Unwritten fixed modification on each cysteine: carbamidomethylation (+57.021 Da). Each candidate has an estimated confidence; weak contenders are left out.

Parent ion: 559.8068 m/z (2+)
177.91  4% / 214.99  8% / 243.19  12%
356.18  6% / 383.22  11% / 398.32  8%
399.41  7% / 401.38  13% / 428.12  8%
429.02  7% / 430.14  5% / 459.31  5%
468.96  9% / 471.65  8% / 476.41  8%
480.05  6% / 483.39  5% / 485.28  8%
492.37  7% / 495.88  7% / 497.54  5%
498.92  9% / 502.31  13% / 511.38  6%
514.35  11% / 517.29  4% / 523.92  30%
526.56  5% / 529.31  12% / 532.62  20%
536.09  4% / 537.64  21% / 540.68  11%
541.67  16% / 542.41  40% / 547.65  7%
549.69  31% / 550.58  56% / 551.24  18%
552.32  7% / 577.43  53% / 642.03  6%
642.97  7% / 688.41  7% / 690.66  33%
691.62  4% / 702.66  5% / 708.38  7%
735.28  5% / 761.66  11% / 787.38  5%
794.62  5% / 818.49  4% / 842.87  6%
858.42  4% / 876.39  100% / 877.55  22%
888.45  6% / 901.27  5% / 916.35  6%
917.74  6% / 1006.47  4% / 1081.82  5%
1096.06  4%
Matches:
- LEDAITETVK | 95%
Chemical formula: C48H83N11O19
Intensity explained: 46%
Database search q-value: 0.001
Species: Serendipita vermifera
Order not shown by the fragments: L1-E2, E7-K10
Annotation:
b2+ 243.19
a4+ 401.38
y4-NH3+ 459.31
y4+ 476.41
a5+ 514.35
b5+ 542.41
precursor-H2O++ 550.58
y5+ 577.43
y6+ 690.66
y6+ M+1 691.62
y7+ 761.66
y8+ 876.39
y8+ M+1 877.55

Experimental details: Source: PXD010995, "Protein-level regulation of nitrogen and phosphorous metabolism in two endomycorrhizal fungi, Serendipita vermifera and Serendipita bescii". The sample material stems from Serendipita vermifera MAFF 305830. The sample: method: 2D LC-MS/MS, LTQ Orbitrap. Digestion of the proteins employed trypsin. Fragment m/z values are accurate only to about 0.5.